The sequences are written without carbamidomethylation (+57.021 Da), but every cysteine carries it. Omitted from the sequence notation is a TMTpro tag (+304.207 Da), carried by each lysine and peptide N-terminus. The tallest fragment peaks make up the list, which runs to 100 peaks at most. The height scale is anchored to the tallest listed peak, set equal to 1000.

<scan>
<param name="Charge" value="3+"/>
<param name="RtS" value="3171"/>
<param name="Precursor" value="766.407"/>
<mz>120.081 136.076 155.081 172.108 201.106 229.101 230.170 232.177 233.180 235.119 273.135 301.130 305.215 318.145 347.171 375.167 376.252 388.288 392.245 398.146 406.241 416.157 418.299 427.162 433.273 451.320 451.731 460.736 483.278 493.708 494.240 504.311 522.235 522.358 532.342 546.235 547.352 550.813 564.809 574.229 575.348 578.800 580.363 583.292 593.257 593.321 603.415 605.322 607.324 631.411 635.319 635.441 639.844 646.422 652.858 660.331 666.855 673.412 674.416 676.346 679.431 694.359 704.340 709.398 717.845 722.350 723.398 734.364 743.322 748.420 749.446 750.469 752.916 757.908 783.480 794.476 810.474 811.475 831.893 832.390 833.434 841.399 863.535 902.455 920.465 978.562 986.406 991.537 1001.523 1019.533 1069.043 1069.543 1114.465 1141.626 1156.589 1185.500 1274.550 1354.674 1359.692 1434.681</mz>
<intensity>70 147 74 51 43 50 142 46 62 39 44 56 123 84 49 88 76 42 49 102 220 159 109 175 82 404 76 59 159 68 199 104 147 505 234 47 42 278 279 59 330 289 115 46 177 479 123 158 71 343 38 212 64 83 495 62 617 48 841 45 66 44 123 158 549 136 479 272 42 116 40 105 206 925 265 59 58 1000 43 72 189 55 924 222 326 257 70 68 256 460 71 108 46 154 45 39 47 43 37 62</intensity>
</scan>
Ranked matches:
1. QGDEVSVHYDPMIAK	99%
Elemental formula: C89[13C]14H163N21[15N]4O31S; Monoisotopic mass: 2296.2019 Da; Explained intensity: 34%; Cleavages seen: 12 of 14; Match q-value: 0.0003; Protein match: Methylcrotonoyl-CoA carboxylase subunit alpha, mitochondrial (Mccc1, Q99MR8); Residues whose order the peaks leave open: G2-D3, P11-M12
Annotated peaks: 451.320 y1+, 522.358 y2+, 635.441 y3+, 863.535 y5+, 978.562 y6+, 1141.626 y7+, 639.844 y8++, 433.273 b1+, 605.322 b3+, 734.364 b4+, 833.434 b5+, 920.465 b6+, 1019.533 b7+, 1156.589 b8+, 578.800 b8++, 660.331 b9++, 1434.681 b10+, 717.845 b10++, 831.893 b12++, 902.455 b6-H2O+, 1001.523 b7-H2O+, 991.537 a7+, 416.157 int(HYD), 136.076 Y immonium, 305.215 whole tag, 832.390 b12++ isotope

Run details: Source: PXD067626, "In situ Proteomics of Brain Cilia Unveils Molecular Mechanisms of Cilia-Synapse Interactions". The sample originates from Mus musculus. Proximity biotinylation with an Arl13b-TurboID knock-in mouse was used to map the proteome of primary cilia in brain and compare it with kidney cilia. Streptavidin-enriched biotinylated proteins from TurboID and control tissues were quantified by multiplexed TMTpro proteomics after high-pH fractionation. Protease for the digest: trypsin. The fragmentation method was HCD.